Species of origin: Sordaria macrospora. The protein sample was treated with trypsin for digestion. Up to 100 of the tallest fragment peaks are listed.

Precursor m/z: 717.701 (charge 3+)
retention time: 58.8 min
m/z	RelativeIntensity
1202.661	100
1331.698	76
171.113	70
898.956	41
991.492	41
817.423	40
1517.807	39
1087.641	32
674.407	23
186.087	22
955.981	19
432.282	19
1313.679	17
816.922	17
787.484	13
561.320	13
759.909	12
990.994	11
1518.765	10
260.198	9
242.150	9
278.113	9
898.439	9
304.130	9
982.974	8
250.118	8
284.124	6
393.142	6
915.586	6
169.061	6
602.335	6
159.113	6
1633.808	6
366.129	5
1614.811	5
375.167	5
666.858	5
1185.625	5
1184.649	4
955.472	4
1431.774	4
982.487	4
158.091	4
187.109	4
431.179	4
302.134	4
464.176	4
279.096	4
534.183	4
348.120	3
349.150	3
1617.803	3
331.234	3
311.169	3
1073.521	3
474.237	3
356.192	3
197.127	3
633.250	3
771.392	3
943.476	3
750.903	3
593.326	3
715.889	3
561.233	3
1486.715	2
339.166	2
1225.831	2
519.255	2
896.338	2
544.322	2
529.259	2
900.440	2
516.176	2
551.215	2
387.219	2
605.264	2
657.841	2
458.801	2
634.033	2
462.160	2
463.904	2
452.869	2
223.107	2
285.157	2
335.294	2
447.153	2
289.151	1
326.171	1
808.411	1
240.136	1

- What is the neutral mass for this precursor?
  (m/z − 1.00728) × 3 = 2150.081 Da.

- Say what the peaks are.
  y2+: 260.198
y3+: 331.234
y4+: 432.282
y5+: 561.320
y6+: 674.407
y7+: 787.484
y8+: 915.586
y10+: 1087.641
y10++: 544.322
y11+: 1202.661
y12+: 1331.698
y13++: 715.889
y14+: 1517.807
y15++: 816.922
y16++: 898.439
y17++: 955.472
y18++: 990.994
b2+: 171.113
b3+: 242.150
b4+: 356.192
b5+: 519.255
y11-H2O+: 1184.649
y11-NH3+: 1185.625
y11-NH3++: 593.326
y12-H2O+: 1313.679
y12-NH3++: 657.841
y15-H2O+: 1614.811
y15-NH3++: 808.411
y18-NH3++: 982.487
b4-NH3+: 339.166
internal AN-CO: 158.091
internal SV-CO: 159.113
internal AN: 186.087
internal SV: 187.109
internal NY-CO: 250.118
internal NY: 278.113
internal YD: 279.096
internal DSV-H2O: 284.124
internal VAN: 285.157
internal DSV: 302.134
internal YDS-H2O: 348.120
internal ANY: 349.150
internal YDS: 366.129
internal NYD: 393.142
internal DSVE: 431.179
internal ANYD: 464.176

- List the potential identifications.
  AVANYDSVEN[Deamidated]GDKIIETAIK - firm, 99%